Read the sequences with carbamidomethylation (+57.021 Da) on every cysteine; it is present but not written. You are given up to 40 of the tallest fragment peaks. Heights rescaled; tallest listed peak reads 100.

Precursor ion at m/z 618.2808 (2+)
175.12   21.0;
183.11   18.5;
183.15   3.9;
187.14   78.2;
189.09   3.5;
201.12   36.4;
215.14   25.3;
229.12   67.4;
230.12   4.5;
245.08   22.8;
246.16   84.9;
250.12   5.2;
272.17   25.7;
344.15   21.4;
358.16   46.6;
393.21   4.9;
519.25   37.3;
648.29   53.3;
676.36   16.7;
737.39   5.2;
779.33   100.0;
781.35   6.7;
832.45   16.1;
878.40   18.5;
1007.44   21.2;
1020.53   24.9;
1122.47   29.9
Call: IDEVMESADAR
Reliability: near certain
Formula: C49H82N14O21S | Error: -2.4 ppm | Explained intensity: 70% | Bond coverage: 8 of 10 | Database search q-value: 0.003 | Observed mass: 1234.547 Da
Marked peaks: y1 = 175.12, a2 = 201.12, b2 = 229.12, DE internal = 245.08, y2 = 246.16, DEV internal = 344.15, b3 = 358.16, y5 = 519.25, y6 = 648.29, y7 = 779.33, y8 = 878.40, y9 = 1007.44, y10 = 1122.47

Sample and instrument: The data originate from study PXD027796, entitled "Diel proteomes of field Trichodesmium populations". Field populations of the nitrogen-fixing cyanobacterium Trichodesmium were sampled over a diel cycle in the subtropical Atlantic to follow day-night oscillations of the proteome. Colonies were collected in biological triplicate at several time points, and the study asks how photosynthesis and nitrogen fixation can occur together during the day. The sample: organism: Trichodesmium; material: colonies of mixed morphology; setting: open ocean surface, subtropical Atlantic; extract: SDS protein extract, tryptic digest. Proteins were subjected to digestion with trypsin. Which instrument? Q Exactive HF.